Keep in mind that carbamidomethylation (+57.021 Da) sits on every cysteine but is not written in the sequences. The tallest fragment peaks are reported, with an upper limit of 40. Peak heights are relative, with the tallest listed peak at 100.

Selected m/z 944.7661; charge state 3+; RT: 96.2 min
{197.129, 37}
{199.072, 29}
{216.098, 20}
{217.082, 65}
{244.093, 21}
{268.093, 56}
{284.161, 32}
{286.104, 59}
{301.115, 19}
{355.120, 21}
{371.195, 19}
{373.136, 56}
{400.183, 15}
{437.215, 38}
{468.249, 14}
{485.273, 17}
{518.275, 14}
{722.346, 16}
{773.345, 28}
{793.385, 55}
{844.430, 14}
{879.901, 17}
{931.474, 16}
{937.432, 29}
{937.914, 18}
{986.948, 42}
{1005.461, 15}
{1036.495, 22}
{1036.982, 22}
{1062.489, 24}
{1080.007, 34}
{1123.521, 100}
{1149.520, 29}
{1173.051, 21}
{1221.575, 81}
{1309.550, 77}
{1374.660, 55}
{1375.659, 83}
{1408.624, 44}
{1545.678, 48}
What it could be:
- DTSSPVSSVVDNVHVCSGPDAGLDFDR - 0.99
Chemical formula: C117H182N34O46S
Precursor error: +3.4 ppm
Bonds covered: 17 of 26
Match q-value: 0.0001
Measured neutral mass: 2831.276 Da
Fragment matches:
  197.13 internal-PV
  199.07 b2-H2O
  217.08 b2
  244.09 internal-DAG
  284.16 internal-SPV
  286.10 b3-H2O
  371.20 internal-SSPV
  373.14 b4-H2O
  437.22 y3
  722.35 y6
  773.35 y14^2
  793.39 y7
  879.90 y16^2
  986.95 y18^2
  1005.46 y9
  1036.50 y19^2
  1062.49 y10
  1080.01 y20^2
  1123.52 y21^2
  1149.52 y11
  1173.05 y22^2
  1221.58 y23^2
  1309.55 y12
  1408.62 y13
  1545.68 y14

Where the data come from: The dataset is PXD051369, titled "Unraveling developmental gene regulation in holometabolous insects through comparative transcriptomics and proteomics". This sample is of Bombyx mori origin. Conditions of this sample: material: whole animal; time: egg, freshly laid (white); stage: egg. Proteins were proteolysed with trypsin. Run on Orbitrap Exploris 480, fragmented with HCD.